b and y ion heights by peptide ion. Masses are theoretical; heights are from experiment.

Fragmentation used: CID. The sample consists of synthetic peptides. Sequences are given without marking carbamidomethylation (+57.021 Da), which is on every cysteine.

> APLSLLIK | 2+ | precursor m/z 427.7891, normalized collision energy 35
147.1128(2) "y1"
169.0972(7) "b2"
260.1969(2) "y2"
282.1812(3) "b3"
343.7442(5) "y6 2+"
373.2809(2) "y3"
392.2706(100) "y7 2+"
486.3650(3) "y4"
573.3970(14) "y5"
595.3813(2) "b6"
686.4811(30) "y6"
708.4655(3) "b7"
783.5339(3) "y7"

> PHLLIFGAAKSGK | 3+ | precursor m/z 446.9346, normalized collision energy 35
235.1190(29) "b2"
245.6528(3) "y5 2+"
281.1714(4) "y6 2+"
287.6892(2) "b5 2+"
291.1663(3) "y3"
309.6821(11) "y7 2+"
348.2030(97) "b3"
361.2234(4) "b6 2+"
383.2163(25) "y8 2+"
389.7342(10) "b7 2+"
419.2613(100) "y4"
425.2527(25) "b8 2+"
439.7584(2) "y9 2+"
461.2871(7) "b4"
490.2984(12) "y5"
496.3004(16) "y10 2+"
524.8187(4) "b10 2+"
552.8424(44) "y11 2+"
561.3355(36) "y6"
568.3348(2) "b11 2+"
574.3712(21) "b5"
596.8455(6) "b12 2+"
618.3569(24) "y7"
621.3719(25) "y12 2+"
721.4396(4) "b6"
765.4254(10) "y8"
778.4610(4) "b7"
878.5094(2) "y9"

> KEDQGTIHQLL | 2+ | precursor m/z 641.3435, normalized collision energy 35
245.1860(2) "y2"
258.1448(2) "b2"
373.1718(15) "b3"
455.2613(11) "y8 2+"
501.2303(4) "b4"
510.3035(32) "y4"
519.2542(100) "b9 2+"
558.2518(5) "b5"
575.7962(92) "b10 2+"
623.3875(13) "y5"
659.2995(2) "b6"
724.4352(1) "y6"
772.3835(14) "b7"
781.4567(6) "y7"
909.4424(34) "b8"
1024.5422(5) "y9"
1037.5011(4) "b9"
1153.5848(5) "y10"

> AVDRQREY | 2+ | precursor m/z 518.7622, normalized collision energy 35
171.1128(6) "b2"
182.0812(6) "y1"
286.1397(6) "b3"
363.7039(10) "b6 2+"
376.1959(100) "y5 2+"
428.2252(80) "b7 2+"
433.7094(64) "y6 2+"
442.2408(10) "b4"
467.2249(3) "y3"
483.2436(7) "y7 2+"
570.2994(3) "b5"
595.2834(7) "y4"
726.4006(4) "b6"
751.3846(3) "y5"
855.4431(7) "b7"
866.4115(3) "y6"

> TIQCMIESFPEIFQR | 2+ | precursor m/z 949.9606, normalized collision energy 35
303.1775(3) "y2"
343.1976(1) "b3"
450.2459(27) "y3"
503.2282(2) "b4"
563.3300(6) "y4"
634.2687(4) "b5"
692.3726(2) "y5"
747.3528(10) "b6"
789.4254(100) "y6"
842.8947(20) "y13 2+"
876.3954(11) "b7"
936.4938(28) "y7"
963.4274(11) "b8"
1023.5258(28) "y8"
1110.4958(25) "b9"
1152.5684(28) "y9"
1207.5486(2) "b10"
1265.6525(9) "y10"
1336.5912(3) "b11"
1396.6930(2) "y11"
1449.6753(14) "b12"
1556.7236(4) "y12"
1596.7437(3) "b13"
1724.8022(2) "b14"